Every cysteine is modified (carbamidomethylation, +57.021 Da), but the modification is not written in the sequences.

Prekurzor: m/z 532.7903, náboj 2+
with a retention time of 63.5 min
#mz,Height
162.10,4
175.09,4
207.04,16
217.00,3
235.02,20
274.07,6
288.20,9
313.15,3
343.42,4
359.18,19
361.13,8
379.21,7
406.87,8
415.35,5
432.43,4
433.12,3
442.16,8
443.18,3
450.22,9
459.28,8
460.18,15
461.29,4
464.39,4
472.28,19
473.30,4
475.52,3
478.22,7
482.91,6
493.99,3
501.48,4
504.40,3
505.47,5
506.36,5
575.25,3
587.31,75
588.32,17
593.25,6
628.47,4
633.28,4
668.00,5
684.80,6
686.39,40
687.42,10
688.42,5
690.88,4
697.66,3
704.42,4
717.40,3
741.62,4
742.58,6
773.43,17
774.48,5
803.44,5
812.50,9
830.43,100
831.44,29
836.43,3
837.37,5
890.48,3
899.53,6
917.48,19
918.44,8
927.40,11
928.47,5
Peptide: FSGSVDLAIR [99%]
PTMs: none
Theoretical neutral mass: 1063.5662 Da
Share of listed intensity explained: 78%
Bond coverage: 9 of 9
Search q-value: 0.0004
Species: Mesomycoplasma hyopneumoniae
Precursor neutral mass: 1063.566 Da
Stretches of unproven order: none
Peaks accounted for: 175.09 [y1] | 207.04 [a2] | 217.00 [b2-H2O] | 235.02 [b2] | 274.07 [b3-H2O] | 288.20 [y2] | 359.18 [y3] | 361.13 [b4-H2O] | 379.21 [b4] | 406.87 [y8-H2O 2+] | 450.22 [a5 or y9-H2O 2+] | 459.28 [y9 2+] | 460.18 [b5-H2O] | 461.29 [b5-H2O isotope] | 472.28 [y4] | 473.30 [y4 isotope] | 478.22 [b5] | 575.25 [b6-H2O] | 587.31 [y5] | 588.32 [y5 isotope] | 593.25 [b6] | 686.39 [y6] | 687.42 [y6 isotope] | 773.43 [y7] | 774.48 [y7 isotope] | 812.50 [y8-H2O] | 830.43 [y8] | 831.44 [y8 isotope] | 890.48 [b9] | 899.53 [y9-H2O] | 917.48 [y9] | 918.44 [y9 isotope]

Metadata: The study's record names Mesomycoplasma hyopneumoniae 232 and Mycoplasma feriruminatoris. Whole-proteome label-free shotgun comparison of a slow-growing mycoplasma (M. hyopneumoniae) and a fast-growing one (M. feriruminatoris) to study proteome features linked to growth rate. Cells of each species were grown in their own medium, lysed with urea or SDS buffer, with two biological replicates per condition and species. Washed cell pellets lysed in urea or SDS (FASP) buffer, reduced, alkylated, digested with Lys-C then trypsin, C18 desalted; nanoLC C18 120 min gradient on LTQ-Orbitrap Velos Pro, positive DDA top-20 CID. Recorded for this sample: strain: 232; material: cells; medium: Hayflick medium without glucose with 0.5% sodium pyruvate; time: 48 h growth. Proteolysis: trypsin. Precursors were fragmented using CID; instrument: LTQ Orbitrap Velos. Fragments were measured at unit resolution, so match them within 0.5 m/z.